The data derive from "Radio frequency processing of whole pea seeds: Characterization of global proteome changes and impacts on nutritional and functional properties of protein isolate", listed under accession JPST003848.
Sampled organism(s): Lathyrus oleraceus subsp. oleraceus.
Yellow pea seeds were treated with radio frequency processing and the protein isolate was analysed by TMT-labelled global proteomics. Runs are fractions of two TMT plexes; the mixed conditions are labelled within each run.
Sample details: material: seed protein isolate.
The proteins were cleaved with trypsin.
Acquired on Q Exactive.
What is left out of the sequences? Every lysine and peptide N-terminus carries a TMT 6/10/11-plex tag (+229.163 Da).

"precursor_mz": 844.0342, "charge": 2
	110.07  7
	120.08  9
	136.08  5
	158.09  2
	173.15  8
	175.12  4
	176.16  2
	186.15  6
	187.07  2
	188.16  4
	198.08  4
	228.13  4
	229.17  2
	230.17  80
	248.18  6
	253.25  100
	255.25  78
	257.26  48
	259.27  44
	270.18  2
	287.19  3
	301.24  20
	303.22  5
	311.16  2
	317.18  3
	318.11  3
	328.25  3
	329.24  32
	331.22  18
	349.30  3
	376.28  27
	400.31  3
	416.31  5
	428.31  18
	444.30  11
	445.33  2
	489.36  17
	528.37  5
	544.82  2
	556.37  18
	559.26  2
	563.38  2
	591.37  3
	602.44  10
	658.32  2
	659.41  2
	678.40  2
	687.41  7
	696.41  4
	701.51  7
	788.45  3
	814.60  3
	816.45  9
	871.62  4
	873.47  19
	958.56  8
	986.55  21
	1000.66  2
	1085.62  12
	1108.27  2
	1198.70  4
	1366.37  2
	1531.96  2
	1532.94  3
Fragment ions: [(230.17, "cleaved tag"), (270.18, "int(GLV)"), (301.24, "a1"), (318.11, "int(MEG)"), (329.24, "b1"), (376.28, "y1"), (400.31, "a2"), (428.31, "b2"), (489.36, "y2"), (528.37, "a3"), (556.37, "b3"), (602.44, "y3"), (659.41, "a4"), (687.41, "b4"), (701.51, "y4"), (788.45, "a5"), (814.60, "y5"), (816.45, "b5"), (871.62, "y6"), (873.47, "b6"), (958.56, "a7"), (986.55, "b7"), (1000.66, "y7"), (1085.62, "b8"), (1198.70, "b9")]
Hits: {"VVQMEGLVILK": "near certain"}
Elemental formula: C72[13C]8H141N15[15N]2O19S
Intensity explained: 45%
Backbone bonds with an ion: 10 of 10
Precursor neutral mass: 1686.054 Da
Residues whose order the peaks leave open: none